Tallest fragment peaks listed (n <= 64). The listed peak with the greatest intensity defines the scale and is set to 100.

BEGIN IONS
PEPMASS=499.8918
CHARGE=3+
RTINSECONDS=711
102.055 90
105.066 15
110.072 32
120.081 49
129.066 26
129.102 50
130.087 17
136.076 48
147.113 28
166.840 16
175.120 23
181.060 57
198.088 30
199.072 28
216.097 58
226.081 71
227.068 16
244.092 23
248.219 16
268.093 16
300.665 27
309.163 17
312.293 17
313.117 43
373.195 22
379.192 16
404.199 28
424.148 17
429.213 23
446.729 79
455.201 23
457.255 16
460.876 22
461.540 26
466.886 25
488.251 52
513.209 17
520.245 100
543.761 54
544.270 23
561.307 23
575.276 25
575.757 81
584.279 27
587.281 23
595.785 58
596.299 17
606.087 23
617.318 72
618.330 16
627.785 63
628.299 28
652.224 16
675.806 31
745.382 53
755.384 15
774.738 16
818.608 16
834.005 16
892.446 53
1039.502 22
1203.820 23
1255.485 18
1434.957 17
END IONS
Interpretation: ENSQM[Oxidation]FQGRPC[Carbamidomethyl]K (prob. 0.99)
Mods: oxidation on M5 and carbamidomethylation on C11
Theoretical neutral mass: 1496.6500 Da
Mass error: +2.4 ppm
Bonds covered: 8 of 11
Protein match: Carboxypeptidase D (CPD, O75976)
Order not shown by the fragments: E1-N2, G8-R9, P10-C11
Matched peaks: {"y8²⁺": 520.25, "a1": 102.06, "y9-NH3²⁺": 575.76, "y7²⁺": 446.73, "y5": 617.32, "b2-H2O": 226.08, "y10²⁺": 627.79, "a2": 216.10, "y6": 745.38, "y7": 892.45, "y1-H2O": 129.10, "imm. F": 120.08, "b3-H2O": 313.12, "y11-H2O²⁺": 675.81, "y1": 147.11, "y3": 404.20, "y9²⁺": 584.28, "b2": 244.09, "y6²⁺": 373.20, "y5²⁺": 309.16, "y1-NH3": 130.09, "b2-NH3": 227.07}

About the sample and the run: The sample is from Homo sapiens. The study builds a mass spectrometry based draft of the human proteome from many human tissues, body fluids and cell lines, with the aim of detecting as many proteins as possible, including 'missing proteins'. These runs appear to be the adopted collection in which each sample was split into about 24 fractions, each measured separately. enzyme=trypsin. Peptides were fragmented with HCD.